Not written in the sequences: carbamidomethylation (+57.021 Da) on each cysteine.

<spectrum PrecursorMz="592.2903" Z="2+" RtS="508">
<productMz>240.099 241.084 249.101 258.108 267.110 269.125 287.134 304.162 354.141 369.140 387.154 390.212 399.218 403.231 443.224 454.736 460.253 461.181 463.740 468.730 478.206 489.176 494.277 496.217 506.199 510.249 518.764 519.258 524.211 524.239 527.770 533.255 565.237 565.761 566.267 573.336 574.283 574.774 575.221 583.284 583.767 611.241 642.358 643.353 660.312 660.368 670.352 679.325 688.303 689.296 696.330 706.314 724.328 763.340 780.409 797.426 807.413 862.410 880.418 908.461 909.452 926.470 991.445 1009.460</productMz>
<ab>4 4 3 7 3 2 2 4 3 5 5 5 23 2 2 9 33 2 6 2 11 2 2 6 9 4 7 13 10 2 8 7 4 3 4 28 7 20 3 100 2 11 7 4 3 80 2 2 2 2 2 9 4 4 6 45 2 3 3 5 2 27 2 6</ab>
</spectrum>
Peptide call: EQEHSIGVER, probability 99%
Modifications: none
Elemental formula: C48H78N16O19
Monoisotopic mass: 1182.5629 Da
Precursor mass error: +2.6 ppm
Share of listed intensity explained: 83%
Backbone bonds with an ion: 9 of 9
Measured neutral mass: 1182.566 Da
Peak annotations: b_2-H2O 240.099 | b_2-NH3 241.084 | b_2 258.108 | int EH 267.110 | y_2-NH3 287.134 | y_2 304.162 | int EHS 354.141 | b_3-H2O 369.140 | b_3 387.154 | y_7-H2O^2 390.212 | y_7^2 399.218 | y_3 403.231 | y_4-NH3 443.224 | y_8-H2O^2 454.736 | y_4 460.253 | y_8^2 463.740 | a_4 496.217 | b_4-H2O 506.199 | y_9-H2O^2 518.764 | y_9-NH3^2 519.258 | b_4 524.211 | y_9^2 527.770 | y_5 573.336 | parent-H2O^2 583.284 | b_5 611.241 | y_6-H2O 642.358 | y_6 660.368 | a_6 696.330 | b_6-H2O 706.314 | b_6 724.328 | b_7-H2O 763.340 | y_7 797.426 | b_8-H2O 862.410 | b_8 880.418 | y_8-H2O 908.461 | y_8-NH3 909.452 | y_8 926.470 | b_9-H2O 991.445 | b_9 1009.460

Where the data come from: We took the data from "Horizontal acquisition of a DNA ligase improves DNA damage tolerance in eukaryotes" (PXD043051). The sample was prepared from Adineta vaga. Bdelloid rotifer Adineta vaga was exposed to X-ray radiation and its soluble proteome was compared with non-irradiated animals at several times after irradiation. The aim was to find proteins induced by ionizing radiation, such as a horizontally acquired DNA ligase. Recorded for this sample: material: whole animal soluble protein extract. Proteins were cut into peptides with trypsin. The spectra were recorded on timsTOF Pro.